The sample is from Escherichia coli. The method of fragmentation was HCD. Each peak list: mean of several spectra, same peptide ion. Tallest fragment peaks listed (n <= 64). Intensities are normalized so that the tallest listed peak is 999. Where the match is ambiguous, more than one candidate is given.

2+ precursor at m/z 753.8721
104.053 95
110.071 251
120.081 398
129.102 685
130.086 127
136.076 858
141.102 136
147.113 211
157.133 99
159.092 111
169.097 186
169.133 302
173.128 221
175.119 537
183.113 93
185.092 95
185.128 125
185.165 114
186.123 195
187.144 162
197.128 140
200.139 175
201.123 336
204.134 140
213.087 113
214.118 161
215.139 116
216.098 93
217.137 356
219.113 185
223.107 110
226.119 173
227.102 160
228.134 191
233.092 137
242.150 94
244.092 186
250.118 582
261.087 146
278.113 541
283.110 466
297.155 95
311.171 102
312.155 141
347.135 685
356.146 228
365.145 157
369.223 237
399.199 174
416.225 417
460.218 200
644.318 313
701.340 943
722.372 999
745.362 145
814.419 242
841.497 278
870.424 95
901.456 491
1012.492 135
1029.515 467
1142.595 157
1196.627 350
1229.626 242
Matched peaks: 104.053 = imm(M) | 136.076 = imm(Y) | 173.128 = SI-CO internal | 175.119 = y1 | 183.113 = SI-H2O internal | 201.123 = SI internal | 216.098 = QS internal | 242.150 = IQ internal | 250.118 = a2 | 261.087 = b2-NH3 | 278.113 = b2 | 347.135 = b3-H2O | 365.145 = b3 | 399.199 = y4-NH3 | 416.225 = y4 | 460.218 = b4-H2O | 644.318 = y6 | 701.340 = y7 | 745.362 = p-NH3++ | 814.419 = y8 | 901.456 = y9 | 1012.492 = y10-NH3 | 1029.515 = y10 | 1142.595 = y11 | 1229.626 = y12
Interpretation: NYSIQSIGPMPGSR - 0.99
PTMs: none; Molecular formula: C64H103N19O21S; Backbone bonds with an ion: 9 of 13; Source protein: mRNA endoribonuclease toxin LS (rnlA, P52129); Position in protein: 28-41